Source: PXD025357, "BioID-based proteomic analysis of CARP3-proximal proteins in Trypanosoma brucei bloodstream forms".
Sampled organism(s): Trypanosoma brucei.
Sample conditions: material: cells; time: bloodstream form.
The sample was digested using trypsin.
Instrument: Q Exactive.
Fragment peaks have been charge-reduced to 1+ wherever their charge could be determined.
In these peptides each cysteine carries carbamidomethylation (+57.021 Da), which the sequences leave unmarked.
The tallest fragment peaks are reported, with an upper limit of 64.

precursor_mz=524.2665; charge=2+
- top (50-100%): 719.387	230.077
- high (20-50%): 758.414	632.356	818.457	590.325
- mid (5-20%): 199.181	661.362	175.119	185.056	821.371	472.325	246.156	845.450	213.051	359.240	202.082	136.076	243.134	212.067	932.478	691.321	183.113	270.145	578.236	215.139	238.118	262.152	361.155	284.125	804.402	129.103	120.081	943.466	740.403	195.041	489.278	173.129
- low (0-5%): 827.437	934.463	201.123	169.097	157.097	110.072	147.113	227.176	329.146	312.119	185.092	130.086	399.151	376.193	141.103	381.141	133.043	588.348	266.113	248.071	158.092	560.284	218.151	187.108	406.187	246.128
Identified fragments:
y1+ +R: 175.12
y2+ +A: 246.16
y3+ +I: 359.24
y4+ +L: 472.33
y5+ +C: 632.36
y6+ +S: 719.39
y7+ +V: 818.46
b2+ +DN: 230.08
b3+ +V: 329.15
y1-NH3+: 158.09
b2-H2O+: 212.07
b2-NH3+: 213.05
b3-NH3+: 312.12
b4-NH3+: 399.15
a2+: 202.08
int VS-H2O: 169.10
int VS: 187.11
int LI-CO: 199.18
int LI: 227.18
int SC: 248.07
int SCL: 361.16
imm(C(cam)): 133.04
Peptide candidates: {"DNVSCLIAR": 0.99}
Share of listed intensity explained: 53%
Bonds covered: 7 of 8
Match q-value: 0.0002
Source protein: Protein phosphatase 2C, putative (Tb06.28P18.780, Q585N1)
Taxon: Trypanosoma brucei
Order taken from the database: D1-N2